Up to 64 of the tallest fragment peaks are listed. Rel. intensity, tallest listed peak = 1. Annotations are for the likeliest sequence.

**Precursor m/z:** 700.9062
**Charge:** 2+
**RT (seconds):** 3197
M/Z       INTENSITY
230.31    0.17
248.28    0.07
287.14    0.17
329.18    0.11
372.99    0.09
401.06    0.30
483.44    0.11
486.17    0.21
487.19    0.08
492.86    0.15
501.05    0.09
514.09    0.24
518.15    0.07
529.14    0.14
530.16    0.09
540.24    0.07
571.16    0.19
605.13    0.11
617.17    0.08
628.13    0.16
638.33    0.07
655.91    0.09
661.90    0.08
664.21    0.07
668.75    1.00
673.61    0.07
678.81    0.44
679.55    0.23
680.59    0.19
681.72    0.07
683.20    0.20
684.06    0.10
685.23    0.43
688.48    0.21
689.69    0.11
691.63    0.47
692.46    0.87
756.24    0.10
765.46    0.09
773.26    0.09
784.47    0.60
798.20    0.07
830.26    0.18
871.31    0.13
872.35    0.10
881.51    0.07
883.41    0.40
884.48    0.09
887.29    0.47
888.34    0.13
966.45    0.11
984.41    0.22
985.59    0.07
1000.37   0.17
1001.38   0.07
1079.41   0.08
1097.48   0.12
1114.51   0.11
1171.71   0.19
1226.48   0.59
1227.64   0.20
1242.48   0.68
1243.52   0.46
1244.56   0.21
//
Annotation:
  518.15 y4
  617.17 y5 +V
  773.26 y7 +GV
  830.26 y8 +G
  887.29 y9 +G
  1000.37 y10 +L
  1114.51 y11 +N
  287.14 b1 +(+229.16)-G
  401.06 b2 +N
  514.09 b3 +L
  571.16 b4 +G
  628.13 b5 +G
  685.23 b6 +G
  784.47 b7 +V
  883.41 b8 +V
  984.41 b9 +T
  1097.48 b10 +I
  1226.48 b11 +E
  756.24 y7-NH3
  966.45 b9-H2O
  1079.41 b10-H2O
  372.99 a2
  486.17 a3
  501.05 y4-NH3 or y10++
  691.63 parent-H2O++
  884.48 b8 13C
  888.34 y9 13C
  985.59 b9 13C
  1001.38 y10 13C
  1227.64 b11 13C
Peptide candidates:
- (+229.16)-GNLGGGVVTIER: 99%
Modified residues: a TMT 6/10/11-plex tag on the N-terminus; Error: -0.5 ppm; Intensity explained: 48%; Bonds covered: 11 of 11; From protein: Large ribosomal subunit protein eL22 (RPL22, P35268); Residues: 54-65; Measured neutral mass: 1399.798 Da; Termini: one end was not made by the enzyme; Order not fixed by the main ion series: none

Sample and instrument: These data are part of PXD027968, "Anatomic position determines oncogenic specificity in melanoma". The specimen is from Homo sapiens. Cell lysis, anti-V5 immunoprecipitation on Protein G beads, on-bead trypsin/LysC digestion, TMT11-plex labelling, high-pH reversed-phase fractionation into 4 fractions; EASY-nLC 1200 with Orbitrap Fusion Lumos, MS3 SPS. The protein sample was treated with trypsin for digestion. The instrument was Orbitrap Fusion Lumos, and the fragmentation method was CID. Low-resolution MS/MS; allow 0.5 m/z on fragment masses.